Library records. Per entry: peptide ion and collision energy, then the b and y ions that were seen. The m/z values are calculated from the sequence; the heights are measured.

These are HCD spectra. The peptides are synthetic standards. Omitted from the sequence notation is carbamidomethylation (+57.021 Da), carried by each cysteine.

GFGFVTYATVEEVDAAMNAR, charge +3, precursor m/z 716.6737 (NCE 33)
[1539.71, 15] y14
[1376.65, 44] y13
[1305.61, 71] y12
[1301.60, 28] b12
[1204.56, 67] y11
[1172.56, 20] b11
[1105.49, 292] y10
[976.45, 260] y9
[944.45, 20] b9
[847.41, 243] y8
[843.40, 18] b8
[772.37, 15] b7
[748.34, 999] y7
[633.31, 562] y6
[609.30, 39] b6
[562.28, 472] y5
[508.26, 65] b5
[491.24, 389] y4
[409.19, 73] b4
[360.20, 174] y3
[262.12, 161] b3
[246.16, 80] y2
[205.10, 154] b2
[175.12, 246] y1

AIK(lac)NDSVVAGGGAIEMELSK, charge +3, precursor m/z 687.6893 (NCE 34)
[1261.65, 115] y13
[1162.58, 553] y12
[1091.54, 999] y11
[1034.52, 403] y10
[977.50, 269] y9
[970.52, 40] b9
[920.48, 164] y8
[899.48, 92] b8
[849.44, 580] y7
[800.41, 615] b7
[736.35, 832] y6
[701.35, 316] b6
[614.31, 166] b5
[607.31, 473] y5
[571.30, 42] b12++
[542.79, 48] b11++
[499.29, 68] b4
[485.76, 97] b9++
[476.27, 180] y4
[450.25, 101] b8++
[425.22, 77] y7++
[400.71, 83] b7++
[385.24, 275] b3
[351.18, 77] b6++
[347.23, 268] y3
[234.14, 266] y2
[185.13, 155] b2
[147.11, 236] y1

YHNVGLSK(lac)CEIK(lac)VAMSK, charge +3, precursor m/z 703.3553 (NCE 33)
[977.53, 117] y8
[904.47, 234] y15++
[771.38, 143] b7
[735.41, 247] y6
[712.86, 113] y11++
[684.35, 113] b6
[571.26, 95] b5
[535.29, 180] y5
[514.24, 84] b4
[486.25, 103] b8++
[436.22, 245] y4
[415.17, 152] b3
[365.19, 152] y3
[301.13, 127] b2
[234.14, 276] y2
[147.11, 999] y1

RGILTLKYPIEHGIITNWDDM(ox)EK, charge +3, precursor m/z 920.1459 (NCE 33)
[1813.84, 155] y15
[1474.66, 145] y12
[1216.61, 143] y20++
[1109.55, 999] y18++
[1054.41, 141] y8
[988.96, 751] y16++
[953.37, 125] y7
[907.42, 713] y15++
[802.36, 102] y13++
[737.84, 167] y12++
[653.24, 95] y5
[538.22, 312] y4
[423.19, 210] y3
[276.16, 141] y2
[212.10, 120] y3++
[147.11, 707] y1